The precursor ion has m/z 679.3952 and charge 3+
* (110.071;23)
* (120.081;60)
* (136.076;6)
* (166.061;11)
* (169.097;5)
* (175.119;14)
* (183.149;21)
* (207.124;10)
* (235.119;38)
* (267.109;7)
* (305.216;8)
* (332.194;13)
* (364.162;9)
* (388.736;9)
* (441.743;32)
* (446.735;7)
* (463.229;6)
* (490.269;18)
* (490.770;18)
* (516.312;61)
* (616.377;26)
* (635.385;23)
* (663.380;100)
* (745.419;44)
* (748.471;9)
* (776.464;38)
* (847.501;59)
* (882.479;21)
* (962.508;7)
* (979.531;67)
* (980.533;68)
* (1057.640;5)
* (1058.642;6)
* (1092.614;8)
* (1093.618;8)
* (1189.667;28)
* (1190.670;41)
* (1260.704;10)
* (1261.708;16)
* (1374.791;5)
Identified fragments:
110.071: imm. H
120.081: imm. F
169.097: AP internal
175.119: y1
207.124: PH-CO internal
235.119: PH internal
267.109: HE internal
305.216: intact tag
332.194: FLA internal
364.162: PHE internal
441.743: y7^2
463.229: PHEV internal
490.269: y8^2
490.770: y8^2 isotope
516.312: b2
616.377: y5
635.385: a3
663.380: b3
745.419: y6
748.471: a4
776.464: b4
847.501: b5
882.479: y7
962.508: y8-NH3
979.531: y8
980.533: y8 isotope
1057.640: b7
1058.642: b7 isotope
1092.614: y9
1093.618: y9 isotope
1189.667: y10
1260.704: y11
Peptide call: (tmtpro)-PNFLAPLPHEVTQLR
How sure: high, 99%
Formula: C88[13C]7H151N23[15N]2O24
Error: +4.8 ppm
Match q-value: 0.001
From protein: SH3 and PX domain-containing protein 2B (SH3PXD2B, A1X283)
Order taken from the database: P1-N2, V11-L14

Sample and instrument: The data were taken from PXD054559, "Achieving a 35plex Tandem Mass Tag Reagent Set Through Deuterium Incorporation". organism=Homo sapiens. Sample details: material: cells. Cleavage enzyme: trypsin. MS2 fragmentation method: HCD.